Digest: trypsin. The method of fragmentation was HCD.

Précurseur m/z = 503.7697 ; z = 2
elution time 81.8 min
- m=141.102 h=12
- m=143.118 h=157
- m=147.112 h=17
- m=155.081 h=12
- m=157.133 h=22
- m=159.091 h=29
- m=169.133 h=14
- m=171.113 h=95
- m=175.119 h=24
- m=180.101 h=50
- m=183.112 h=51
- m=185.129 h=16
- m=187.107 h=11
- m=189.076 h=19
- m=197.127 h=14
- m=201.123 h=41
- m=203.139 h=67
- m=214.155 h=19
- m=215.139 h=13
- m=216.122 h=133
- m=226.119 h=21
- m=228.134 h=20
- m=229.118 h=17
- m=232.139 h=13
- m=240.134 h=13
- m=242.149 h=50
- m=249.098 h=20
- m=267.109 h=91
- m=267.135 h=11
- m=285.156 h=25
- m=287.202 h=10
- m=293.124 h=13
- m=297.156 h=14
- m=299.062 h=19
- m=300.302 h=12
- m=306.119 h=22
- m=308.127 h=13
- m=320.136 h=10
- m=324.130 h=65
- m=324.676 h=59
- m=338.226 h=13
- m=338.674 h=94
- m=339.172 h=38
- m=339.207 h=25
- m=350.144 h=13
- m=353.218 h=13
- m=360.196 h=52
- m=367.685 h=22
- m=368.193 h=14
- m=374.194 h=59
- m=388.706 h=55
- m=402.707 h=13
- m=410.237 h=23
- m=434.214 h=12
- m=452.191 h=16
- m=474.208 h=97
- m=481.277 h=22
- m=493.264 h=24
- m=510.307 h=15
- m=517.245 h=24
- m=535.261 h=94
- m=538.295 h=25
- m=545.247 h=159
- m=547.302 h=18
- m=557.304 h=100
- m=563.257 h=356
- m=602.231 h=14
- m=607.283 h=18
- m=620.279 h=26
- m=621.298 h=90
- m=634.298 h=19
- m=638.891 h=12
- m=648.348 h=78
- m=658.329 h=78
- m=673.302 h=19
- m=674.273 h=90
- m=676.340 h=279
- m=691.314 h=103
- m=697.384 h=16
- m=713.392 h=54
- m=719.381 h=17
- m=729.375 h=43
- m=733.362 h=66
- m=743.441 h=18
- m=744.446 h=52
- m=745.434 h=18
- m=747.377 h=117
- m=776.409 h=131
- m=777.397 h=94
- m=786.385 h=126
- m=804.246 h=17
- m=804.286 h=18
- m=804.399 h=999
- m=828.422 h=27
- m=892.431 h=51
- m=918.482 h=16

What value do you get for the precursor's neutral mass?
1005.525 Da, calculated as (m/z − 1.00728) × 2.

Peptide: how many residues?
11 residues long.

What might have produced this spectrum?
1) EHGPAALAGIA (very high, 99%)

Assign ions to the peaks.
143.118 = int GI-CO | 155.081 = int GP | 171.113 = int GI | 185.129 = y2-H2O | 203.139 = y2 | 226.119 = int GPA | 240.134 = int PAA | 242.149 = y3-H2O | 249.098 = b2-H2O | 267.109 = b2 | 297.156 = int GPAA | 306.119 = b3-H2O | 324.130 = b3 | 338.674 = b7^2 | 353.218 = int PAAL | 374.194 = b8^2 | 402.707 = b9^2 | 474.208 = b5-H2O | 481.277 = int PAALAG | 535.261 = a6 | 545.247 = b6-H2O | 563.257 = b6 | 648.348 = a7 | 658.329 = b7-H2O | 676.340 = b7 | 719.381 = a8 | 729.375 = b8-H2O | 747.377 = b8 | 776.409 = a9 | 786.385 = b9-H2O | 804.399 = b9

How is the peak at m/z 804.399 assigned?
The m/z 804.399 peak is b9, meaning the first 9 residues (EHGPAALAG), charge 1+.

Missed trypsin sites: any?
No missed cleavages.